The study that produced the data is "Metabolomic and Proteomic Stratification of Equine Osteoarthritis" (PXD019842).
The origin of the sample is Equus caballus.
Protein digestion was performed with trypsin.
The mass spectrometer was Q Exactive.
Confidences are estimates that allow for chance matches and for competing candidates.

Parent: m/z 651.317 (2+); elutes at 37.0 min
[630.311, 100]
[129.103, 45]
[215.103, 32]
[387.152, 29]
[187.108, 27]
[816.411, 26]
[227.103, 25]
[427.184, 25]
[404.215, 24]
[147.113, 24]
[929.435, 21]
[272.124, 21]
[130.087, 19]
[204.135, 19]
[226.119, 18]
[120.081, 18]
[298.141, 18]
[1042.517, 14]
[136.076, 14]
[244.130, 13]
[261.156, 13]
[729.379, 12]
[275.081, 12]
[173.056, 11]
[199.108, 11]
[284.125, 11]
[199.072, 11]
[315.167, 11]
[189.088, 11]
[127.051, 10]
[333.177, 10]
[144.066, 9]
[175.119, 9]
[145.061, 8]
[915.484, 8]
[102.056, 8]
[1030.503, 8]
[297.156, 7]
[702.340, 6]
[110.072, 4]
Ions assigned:
147.113 → y1
204.135 → y2
333.177 → y3
404.215 → y4
630.311 → y6
729.379 → y7
816.411 → y8
915.484 → y9
1030.503 → y10
173.056 → b2
272.124 → b3
387.152 → b4
129.103 → y1-H2O
130.087 → y1-NH3
187.108 → y2-NH3
315.167 → y3-H2O
145.061 → a2
244.130 → a3
199.108 → int(PE-CO)
215.103 → int(DV)
227.103 → int(PE)
298.141 → int(PEA)
427.184 → int(PEAE)
102.056 → E immonium
Ranked matches:
1) GDVDVSVPEAEGK [confident, 99%]
Formula: C54H88N14O23 | Bond coverage: 10 of 12 | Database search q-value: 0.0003 | Protein match: AHNAK nucleoprotein (AHNAK, A0A3Q2HJF2) | Residues: 2465-2477